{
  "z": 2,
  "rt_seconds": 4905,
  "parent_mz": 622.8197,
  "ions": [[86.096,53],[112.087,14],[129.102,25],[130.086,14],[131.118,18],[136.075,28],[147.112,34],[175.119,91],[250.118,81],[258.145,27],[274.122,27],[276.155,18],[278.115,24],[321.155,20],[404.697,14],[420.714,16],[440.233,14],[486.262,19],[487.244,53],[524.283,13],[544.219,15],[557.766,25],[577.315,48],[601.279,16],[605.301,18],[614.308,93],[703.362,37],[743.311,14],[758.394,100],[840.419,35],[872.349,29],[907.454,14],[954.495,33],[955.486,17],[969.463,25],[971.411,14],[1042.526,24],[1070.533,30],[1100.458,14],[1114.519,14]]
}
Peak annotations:
86.096 immonium L/I
112.087 immonium R-17
136.075 immonium Y
175.119 y1
274.122 b2
321.155 y2-17
404.697 b7^2
486.262 y8^2
487.244 b4
524.283 y4
557.766 y9-17^2
614.308 parent-17^2
758.394 y6
907.454 b8
954.495 y8-17
1114.519 y9-17
Peptide call: IC[+57.0215]GRPHSVYR
Confidence: confident, 99%
Monoisotopic mass: 1243.6244 Da; Precursor error: +0.4 ppm; Explained intensity: 50%; Bonds covered: 6 of 9; From protein: Small ribosomal subunit protein uS14 (rpsZ, P56021); Species: Helicobacter pylori; Order not shown by the fragments: I1-C2, G3-R4, P5-H6

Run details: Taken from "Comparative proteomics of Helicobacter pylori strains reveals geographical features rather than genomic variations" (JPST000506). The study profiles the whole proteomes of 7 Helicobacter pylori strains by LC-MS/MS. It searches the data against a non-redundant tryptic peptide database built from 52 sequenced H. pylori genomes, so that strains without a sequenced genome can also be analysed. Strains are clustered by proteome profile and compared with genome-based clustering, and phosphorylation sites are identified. Sample details: organism: Helicobacter pylori. Digestion: trypsin.